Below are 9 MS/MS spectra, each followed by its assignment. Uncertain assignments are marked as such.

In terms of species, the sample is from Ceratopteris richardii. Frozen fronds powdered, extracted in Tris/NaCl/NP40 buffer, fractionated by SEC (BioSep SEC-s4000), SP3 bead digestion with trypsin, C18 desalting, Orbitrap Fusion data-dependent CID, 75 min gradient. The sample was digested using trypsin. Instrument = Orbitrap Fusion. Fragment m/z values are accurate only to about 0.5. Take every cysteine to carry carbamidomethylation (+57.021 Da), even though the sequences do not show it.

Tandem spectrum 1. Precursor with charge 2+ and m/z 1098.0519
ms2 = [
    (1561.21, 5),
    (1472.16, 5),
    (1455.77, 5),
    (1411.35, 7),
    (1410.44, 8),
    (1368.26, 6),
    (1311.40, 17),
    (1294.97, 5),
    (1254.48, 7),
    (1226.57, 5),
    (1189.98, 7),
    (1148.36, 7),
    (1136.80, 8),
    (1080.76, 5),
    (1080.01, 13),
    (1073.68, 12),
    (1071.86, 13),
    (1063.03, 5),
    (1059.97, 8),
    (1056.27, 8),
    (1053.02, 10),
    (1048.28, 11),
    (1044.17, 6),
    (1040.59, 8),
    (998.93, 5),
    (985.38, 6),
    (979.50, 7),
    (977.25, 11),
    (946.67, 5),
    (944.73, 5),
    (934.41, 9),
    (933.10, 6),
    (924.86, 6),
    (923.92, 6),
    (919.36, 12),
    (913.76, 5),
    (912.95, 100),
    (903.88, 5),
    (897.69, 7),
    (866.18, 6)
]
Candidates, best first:
1) LIGSPPGYVGYGDGGTLTESVR, probability 90%
Annotation: 912.95 (y18^2), 1311.40 (y13), 919.36 (y9), 1410.44 (y14), 1254.48 (y12), 1411.35 (y14 iso1)

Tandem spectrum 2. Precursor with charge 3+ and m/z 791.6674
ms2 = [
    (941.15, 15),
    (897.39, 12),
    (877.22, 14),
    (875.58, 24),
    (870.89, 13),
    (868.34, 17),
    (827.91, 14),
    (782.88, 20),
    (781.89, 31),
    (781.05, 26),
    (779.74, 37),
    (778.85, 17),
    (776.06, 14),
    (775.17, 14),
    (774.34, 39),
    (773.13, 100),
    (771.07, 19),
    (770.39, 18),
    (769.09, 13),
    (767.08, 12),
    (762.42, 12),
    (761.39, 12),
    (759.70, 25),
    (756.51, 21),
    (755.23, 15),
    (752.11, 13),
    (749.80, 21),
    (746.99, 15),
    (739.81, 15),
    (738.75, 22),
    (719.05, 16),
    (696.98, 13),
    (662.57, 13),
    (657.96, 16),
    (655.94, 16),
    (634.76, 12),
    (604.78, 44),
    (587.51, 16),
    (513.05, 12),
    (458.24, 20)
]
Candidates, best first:
1) AEASEGSNEGTSDDFSSDEPTIK, probability 60%
2) other, probability 40%
Annotation: 875.58 (b9), 458.24 (y4), 587.51 (y5)

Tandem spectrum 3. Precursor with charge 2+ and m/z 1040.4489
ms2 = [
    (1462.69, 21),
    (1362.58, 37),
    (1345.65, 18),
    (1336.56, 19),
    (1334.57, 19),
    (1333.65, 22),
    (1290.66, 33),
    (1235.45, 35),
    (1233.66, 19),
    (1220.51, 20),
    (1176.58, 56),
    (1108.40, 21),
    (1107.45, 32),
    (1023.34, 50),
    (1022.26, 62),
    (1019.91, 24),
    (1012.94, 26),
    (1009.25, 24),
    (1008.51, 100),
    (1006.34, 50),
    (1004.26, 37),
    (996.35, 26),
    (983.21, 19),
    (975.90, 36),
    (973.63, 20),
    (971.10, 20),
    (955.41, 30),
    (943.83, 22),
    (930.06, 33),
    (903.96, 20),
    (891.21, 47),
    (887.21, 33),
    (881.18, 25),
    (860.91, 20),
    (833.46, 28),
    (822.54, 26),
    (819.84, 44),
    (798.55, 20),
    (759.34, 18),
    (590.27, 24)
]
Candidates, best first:
1) YPEDIELLTDM(+15.99)GM(+15.99)DSYR, probability 90%
Annotation: 1006.34 (y8), 891.21 (y7), 1107.45 (y9), 955.41 (b8-H2O), 590.27 (a5), 1333.65 (y11), 1108.40 (y9 iso1), 1462.69 (y12), 1220.51 (y10), 973.63 (b8), 1334.57 (y11 iso1), 1336.56 (b11)

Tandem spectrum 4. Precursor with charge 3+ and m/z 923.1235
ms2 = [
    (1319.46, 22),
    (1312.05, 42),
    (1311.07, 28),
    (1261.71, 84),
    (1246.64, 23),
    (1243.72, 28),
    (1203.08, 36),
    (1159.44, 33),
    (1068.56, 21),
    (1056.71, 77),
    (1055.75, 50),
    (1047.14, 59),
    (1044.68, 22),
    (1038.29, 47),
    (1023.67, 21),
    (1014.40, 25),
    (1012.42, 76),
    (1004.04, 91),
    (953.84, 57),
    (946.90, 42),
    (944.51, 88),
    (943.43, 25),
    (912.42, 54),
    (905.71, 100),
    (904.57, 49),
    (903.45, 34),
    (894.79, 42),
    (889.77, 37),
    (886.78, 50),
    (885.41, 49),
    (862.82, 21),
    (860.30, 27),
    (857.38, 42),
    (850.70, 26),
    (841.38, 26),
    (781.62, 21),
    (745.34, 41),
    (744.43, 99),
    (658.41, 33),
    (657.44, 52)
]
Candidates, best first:
1) TM(+15.99)DSTSLSSEKLEVAEVSLSPQGEVK, probability 90%
Annotation: 744.43 (y7), 944.51 (y9), 1261.71 (b24^2), 1012.42 (b19^2), 912.42 (b17^2), 657.44 (y6), 857.38 (y8 or y16^2), 745.34 (y7 iso1), 889.77 (y25^3), 1203.08 (y23^2), 1159.44 (y22^2), 1243.72 (y12), 1311.07 (b25^2), 862.82 (b16^2)

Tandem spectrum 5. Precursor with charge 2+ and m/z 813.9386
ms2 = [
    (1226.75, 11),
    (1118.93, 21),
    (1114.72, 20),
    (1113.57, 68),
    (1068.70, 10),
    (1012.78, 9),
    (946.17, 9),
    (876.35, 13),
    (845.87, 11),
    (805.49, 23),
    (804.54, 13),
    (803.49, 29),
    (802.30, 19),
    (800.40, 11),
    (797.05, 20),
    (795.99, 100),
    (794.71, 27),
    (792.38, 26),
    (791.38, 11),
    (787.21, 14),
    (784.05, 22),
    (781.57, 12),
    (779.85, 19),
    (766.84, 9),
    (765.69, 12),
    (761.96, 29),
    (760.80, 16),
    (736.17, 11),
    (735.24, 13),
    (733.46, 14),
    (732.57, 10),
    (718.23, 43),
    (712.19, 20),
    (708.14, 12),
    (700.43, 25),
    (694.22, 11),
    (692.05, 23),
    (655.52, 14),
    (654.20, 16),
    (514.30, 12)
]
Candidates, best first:
1) NASQLPTLGIDQELK, probability 90%
Annotation: 1113.57 (y10), 712.19 (b7), 1114.72 (y10 iso1), 802.30 (y7), 514.30 (b5), 694.22 (b7-H2O), 1226.75 (y11)

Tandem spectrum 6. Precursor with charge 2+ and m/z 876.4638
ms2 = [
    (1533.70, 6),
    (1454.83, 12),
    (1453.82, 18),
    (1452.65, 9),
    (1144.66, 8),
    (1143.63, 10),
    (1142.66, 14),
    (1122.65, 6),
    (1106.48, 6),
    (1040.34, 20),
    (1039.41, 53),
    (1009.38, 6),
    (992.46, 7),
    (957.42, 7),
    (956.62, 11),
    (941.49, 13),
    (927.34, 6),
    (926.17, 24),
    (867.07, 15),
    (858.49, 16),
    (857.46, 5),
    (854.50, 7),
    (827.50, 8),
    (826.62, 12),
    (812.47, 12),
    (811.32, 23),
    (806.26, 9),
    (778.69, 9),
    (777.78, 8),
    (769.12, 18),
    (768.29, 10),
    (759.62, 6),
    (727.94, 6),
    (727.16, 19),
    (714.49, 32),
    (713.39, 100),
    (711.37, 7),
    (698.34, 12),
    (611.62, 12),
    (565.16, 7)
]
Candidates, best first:
1) (-17.03)-QIQTEDIDIPLTQVR, probability 90%
Annotation: 713.39 (y6), 1039.41 (b9), 714.49 (y6 iso1), 811.32 (b7), 1040.34 (b9 iso1), 941.49 (y8), 698.34 (b6), 812.47 (b7 iso1), 826.62 (y7), 827.50 (y7 iso1), 565.16 (b5-H2O)

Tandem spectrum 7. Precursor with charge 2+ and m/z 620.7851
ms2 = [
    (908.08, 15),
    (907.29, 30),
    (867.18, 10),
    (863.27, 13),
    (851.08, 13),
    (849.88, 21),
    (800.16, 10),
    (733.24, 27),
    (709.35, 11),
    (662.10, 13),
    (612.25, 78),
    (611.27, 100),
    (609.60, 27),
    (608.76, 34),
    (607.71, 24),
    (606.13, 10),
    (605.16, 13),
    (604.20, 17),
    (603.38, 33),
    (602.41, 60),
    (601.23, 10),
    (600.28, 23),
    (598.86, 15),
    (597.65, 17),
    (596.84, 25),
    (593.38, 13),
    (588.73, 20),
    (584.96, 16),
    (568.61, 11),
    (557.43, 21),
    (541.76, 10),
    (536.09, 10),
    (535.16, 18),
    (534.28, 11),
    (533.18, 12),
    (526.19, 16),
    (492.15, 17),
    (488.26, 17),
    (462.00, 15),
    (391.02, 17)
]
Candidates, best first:
1) AFASMAEAAESR, probability 99%
Annotation: 733.24 (y7), 391.02 (y3), 462.00 (y4), 662.10 (y6), 533.18 (y5)

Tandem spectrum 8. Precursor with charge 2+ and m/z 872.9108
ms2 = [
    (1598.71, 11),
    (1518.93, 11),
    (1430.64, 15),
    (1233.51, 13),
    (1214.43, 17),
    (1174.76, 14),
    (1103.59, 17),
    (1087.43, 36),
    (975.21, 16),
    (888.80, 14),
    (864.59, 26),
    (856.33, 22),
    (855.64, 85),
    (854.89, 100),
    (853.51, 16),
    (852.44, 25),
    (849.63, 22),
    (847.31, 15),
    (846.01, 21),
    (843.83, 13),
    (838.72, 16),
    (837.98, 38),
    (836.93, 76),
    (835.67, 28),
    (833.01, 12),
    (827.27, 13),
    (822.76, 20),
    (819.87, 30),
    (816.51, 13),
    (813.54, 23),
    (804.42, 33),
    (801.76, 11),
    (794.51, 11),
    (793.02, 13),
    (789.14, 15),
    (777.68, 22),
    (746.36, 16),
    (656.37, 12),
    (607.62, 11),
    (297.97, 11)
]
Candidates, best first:
1) DTVVVQQGNDFHEEK, probability 90%
Annotation: 804.42 (y6), 1103.59 (y9), 827.27 (b8), 1598.71 (b14)

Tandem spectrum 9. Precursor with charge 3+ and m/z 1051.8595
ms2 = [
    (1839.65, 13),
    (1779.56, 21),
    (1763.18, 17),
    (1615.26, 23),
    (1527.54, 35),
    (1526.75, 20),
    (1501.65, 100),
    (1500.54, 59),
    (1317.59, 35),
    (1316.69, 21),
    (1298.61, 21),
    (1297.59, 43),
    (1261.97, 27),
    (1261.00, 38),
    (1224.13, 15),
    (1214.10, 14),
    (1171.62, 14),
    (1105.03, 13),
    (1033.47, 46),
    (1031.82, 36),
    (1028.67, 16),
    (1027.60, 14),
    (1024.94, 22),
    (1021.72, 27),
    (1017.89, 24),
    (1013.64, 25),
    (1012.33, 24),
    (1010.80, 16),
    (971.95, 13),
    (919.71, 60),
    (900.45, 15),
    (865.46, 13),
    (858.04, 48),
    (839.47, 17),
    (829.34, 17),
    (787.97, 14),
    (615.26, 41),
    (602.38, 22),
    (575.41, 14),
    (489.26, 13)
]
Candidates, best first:
1) QQAESSSGNGLEQPITTQPELETIPLTER, probability 90%
Annotation: 919.71 (y16^2), 1297.59 (y11), 615.26 (y5), 1261.00 (b24-H2O^2), 1298.61 (y11 iso1), 1316.69 (b13), 1526.75 (y13 or b15), 829.34 (y7), 1105.03 (y19^2)